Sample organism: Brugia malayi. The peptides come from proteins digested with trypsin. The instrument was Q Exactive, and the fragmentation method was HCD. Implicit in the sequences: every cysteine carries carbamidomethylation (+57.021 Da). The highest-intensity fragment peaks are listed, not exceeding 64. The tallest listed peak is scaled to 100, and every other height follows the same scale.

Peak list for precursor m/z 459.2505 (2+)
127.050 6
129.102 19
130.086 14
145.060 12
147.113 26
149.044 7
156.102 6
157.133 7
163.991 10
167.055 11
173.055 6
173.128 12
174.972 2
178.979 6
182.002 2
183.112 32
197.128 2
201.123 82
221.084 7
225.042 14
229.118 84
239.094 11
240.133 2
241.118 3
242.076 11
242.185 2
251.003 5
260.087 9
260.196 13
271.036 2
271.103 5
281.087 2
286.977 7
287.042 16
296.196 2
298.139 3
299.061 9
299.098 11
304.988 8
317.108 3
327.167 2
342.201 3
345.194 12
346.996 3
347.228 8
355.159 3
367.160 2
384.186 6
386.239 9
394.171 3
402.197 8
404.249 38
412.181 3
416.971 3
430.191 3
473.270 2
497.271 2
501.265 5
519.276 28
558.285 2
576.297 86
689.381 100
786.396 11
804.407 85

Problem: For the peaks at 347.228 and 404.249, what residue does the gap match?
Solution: The residue mass of glycine (G) is 57.021, which matches the gap of 57.021.

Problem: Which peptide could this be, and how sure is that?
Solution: IDLGN[Deamidated]GSLK - high

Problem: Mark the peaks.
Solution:
* 127.050 = internal GS-18
* 129.102 = y1-18
* 130.086 = y1-17
* 145.060 = internal GS
* 147.113 = y1
* 173.055 = internal GN[Deamidated]
* 201.123 = a2
* 229.118 = b2
* 242.076 = internal N[Deamidated]GS-18
* 242.185 = y2-18
* 260.087 = internal N[Deamidated]GS
* 260.196 = y2
* 317.108 = internal GN[Deamidated]GS
* 342.201 = b3
* 345.194 = y7(2+)
* 347.228 = y3
* 386.239 = y4-18
* 404.249 = y4
* 501.265 = y5-18
* 519.276 = y5
* 558.285 = y6-18
* 576.297 = y6
* 689.381 = y7
* 786.396 = y8-18
* 804.407 = y8

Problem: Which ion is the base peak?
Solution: You are looking at y7 at m/z 689.381, which corresponds to the last 7 residues (LGNGSLK), charge 1+.